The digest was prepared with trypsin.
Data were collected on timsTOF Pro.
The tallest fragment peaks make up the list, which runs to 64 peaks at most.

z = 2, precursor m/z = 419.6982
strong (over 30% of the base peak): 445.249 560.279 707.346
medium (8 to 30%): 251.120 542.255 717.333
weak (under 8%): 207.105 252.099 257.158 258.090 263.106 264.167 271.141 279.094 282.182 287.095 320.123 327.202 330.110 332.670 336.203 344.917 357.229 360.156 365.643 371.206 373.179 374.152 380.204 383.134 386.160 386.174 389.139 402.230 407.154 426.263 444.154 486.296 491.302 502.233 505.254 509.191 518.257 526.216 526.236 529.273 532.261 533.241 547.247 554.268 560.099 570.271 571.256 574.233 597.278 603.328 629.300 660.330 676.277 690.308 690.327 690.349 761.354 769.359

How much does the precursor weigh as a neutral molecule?
M = (m/z − 1.00728) × 2 = 837.382 Da.

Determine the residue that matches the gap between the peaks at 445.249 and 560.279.
The distance between the peaks is 115.030, which fits the residue mass of aspartate (D), 115.027.

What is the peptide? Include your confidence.
  MFDGNVR - 0.85

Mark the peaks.
445.249 y4+, 560.279 y5+ +D, 707.346 y6+ +F, 257.158 y2-NH3+, 371.206 y3-NH3+, 690.327 y6-NH3+, 251.120 a2+, 271.141 internal GNV, 320.123 internal FDG

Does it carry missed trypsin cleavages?
Missed sites: 0.

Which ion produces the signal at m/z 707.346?
Ion y6+ is the peak at m/z 707.346: the last 6 residues (FDGNVR), charge 1+.